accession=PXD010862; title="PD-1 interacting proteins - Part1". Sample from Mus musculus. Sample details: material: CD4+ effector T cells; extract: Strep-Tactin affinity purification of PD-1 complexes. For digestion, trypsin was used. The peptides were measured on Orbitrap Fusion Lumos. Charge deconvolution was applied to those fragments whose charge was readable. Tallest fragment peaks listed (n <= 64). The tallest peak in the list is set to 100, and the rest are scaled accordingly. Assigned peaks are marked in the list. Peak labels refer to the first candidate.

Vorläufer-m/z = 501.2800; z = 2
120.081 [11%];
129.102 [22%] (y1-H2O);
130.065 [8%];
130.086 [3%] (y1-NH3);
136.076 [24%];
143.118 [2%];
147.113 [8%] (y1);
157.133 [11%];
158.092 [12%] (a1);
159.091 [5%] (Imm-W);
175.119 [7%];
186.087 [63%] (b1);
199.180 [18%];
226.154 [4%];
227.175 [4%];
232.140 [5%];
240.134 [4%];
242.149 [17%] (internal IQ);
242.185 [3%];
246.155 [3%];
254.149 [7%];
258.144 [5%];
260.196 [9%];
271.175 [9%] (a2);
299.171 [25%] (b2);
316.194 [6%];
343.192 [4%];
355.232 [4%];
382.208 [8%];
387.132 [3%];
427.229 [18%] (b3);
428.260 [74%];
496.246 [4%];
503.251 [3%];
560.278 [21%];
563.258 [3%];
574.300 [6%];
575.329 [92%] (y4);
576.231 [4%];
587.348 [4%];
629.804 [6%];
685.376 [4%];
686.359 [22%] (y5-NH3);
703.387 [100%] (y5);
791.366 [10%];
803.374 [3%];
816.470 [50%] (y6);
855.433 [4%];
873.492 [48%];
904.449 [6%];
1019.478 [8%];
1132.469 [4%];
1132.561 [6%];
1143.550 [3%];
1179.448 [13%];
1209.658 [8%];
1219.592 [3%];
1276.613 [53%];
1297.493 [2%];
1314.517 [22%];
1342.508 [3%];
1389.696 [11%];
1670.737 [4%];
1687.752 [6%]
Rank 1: [+57.0215]-QIQKNWK
Probability correct: 85%
Next best: another sequence or form (15%)
PTMs: carbamidomethylation on the N-terminus | Formula: C45H72N14O12 | Explained intensity: 47% | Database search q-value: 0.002 | Protein: HEAT repeat-containing protein 1 (Heatr1, G3X9B1) | Stretches of unproven order: K4-W6